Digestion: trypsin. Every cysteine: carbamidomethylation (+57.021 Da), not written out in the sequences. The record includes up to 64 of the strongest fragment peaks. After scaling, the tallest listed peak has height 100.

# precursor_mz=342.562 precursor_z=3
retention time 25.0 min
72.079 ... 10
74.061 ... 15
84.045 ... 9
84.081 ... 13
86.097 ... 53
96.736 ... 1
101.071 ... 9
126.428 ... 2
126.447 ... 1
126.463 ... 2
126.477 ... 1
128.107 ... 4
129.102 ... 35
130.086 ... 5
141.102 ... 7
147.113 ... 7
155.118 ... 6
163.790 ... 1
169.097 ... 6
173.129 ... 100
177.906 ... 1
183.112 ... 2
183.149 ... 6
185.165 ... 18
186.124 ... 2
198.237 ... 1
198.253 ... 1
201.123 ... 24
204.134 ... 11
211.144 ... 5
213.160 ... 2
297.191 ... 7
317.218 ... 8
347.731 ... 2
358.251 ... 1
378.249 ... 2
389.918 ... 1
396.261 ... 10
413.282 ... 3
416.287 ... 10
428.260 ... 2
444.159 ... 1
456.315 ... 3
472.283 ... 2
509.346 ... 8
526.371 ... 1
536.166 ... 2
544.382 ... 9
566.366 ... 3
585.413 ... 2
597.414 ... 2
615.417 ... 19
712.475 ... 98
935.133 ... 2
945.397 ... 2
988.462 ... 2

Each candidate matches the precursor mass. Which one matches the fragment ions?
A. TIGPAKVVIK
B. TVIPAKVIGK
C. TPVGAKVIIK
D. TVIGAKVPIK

Candidate B. Match counts for b and y ions: 2 for A, 10 for B, 2 for C and 6 for D.

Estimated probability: 0.99
Assignments: 147.11 y1, 74.06 y1 2+, 204.13 y2, 317.22 y3, 416.29 y4, 544.38 y5, 615.42 y6, 712.48 y7, 413.28 y8 2+, 201.12 b2, 129.10 y1-H2O, 130.09 y1-NH3, 186.12 y2-H2O, 183.11 b2-H2O, 173.13 a2, 141.10 internal PA-CO, 169.10 internal PA, 183.15 internal IP-CO, 185.17 internal VI-CO, 211.14 internal IP, 213.16 internal VI, 297.19 internal PAK, 396.26 internal PAKV, 509.35 internal PAKVI, 566.37 internal PAKVIG, 72.08 Imm-V, 84.08 Imm-K-NH3, 86.10 Imm-L/I